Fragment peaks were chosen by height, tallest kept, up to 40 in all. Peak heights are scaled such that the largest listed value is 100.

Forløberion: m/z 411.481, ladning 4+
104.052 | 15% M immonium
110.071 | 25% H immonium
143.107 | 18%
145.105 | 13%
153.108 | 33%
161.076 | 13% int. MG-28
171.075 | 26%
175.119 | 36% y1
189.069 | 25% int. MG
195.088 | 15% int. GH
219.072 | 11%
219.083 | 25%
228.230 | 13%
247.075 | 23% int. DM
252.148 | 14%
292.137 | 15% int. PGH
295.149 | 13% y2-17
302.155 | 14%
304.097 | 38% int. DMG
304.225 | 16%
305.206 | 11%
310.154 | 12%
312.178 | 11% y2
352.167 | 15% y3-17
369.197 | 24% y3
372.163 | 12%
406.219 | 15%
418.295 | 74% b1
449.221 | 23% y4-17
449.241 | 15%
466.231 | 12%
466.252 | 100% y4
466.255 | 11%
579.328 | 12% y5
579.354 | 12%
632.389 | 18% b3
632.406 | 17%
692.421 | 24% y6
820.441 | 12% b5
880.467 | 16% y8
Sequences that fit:
  (itraq8)-LVDMGMLLPGHR 99%
PTMs: an iTRAQ 8-plex tag on the N-terminus
Theoretical neutral mass: 1641.9002 Da
Intensity explained: 65%
Bond coverage: 10 of 11
Organism: Felis catus
Observed mass: 1641.895 Da
Residues the ladder does not order: V2-D3

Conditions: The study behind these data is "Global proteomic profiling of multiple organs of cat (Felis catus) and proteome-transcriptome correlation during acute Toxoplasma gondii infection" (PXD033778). The sample comes from Felis catus. Digested with trypsin. Instrument = TripleTOF 5600.